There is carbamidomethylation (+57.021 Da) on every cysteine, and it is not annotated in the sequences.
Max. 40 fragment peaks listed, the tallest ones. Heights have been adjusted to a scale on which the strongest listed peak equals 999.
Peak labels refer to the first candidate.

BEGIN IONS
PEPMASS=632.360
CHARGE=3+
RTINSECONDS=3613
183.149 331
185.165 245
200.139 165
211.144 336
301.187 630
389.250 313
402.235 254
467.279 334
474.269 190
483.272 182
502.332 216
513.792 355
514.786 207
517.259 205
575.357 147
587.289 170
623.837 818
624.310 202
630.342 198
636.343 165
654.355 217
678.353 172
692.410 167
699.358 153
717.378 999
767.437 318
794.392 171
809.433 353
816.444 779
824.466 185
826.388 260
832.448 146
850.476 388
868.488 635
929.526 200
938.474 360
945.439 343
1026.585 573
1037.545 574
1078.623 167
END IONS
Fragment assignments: y3 +PGK (301.187); y4 +T (402.235); y5 +D (517.259); y6 +L (630.342); y7 +S (717.378); y8 +V (816.444); y9 +L (929.526); y10 +P (1026.585); y10^2 (513.792); y7-H2O (699.358)
What it could be:
#1 [+42.0106]-ENQKILTPLVSLDTPGK | 0.98
Mods: acetylation on the N-terminus
Formula: C84H143N21O28
Share of listed intensity explained: 34%
Taxon: Homo sapiens

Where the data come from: This sample is of Homo sapiens origin. The sample: material: exosomes (extracellular vesicles) from AML blasts; clinical group: acute myeloid leukemia; method: LC-MS/MS, Q Exactive. Digestion: trypsin. Acquired with HCD fragmentation.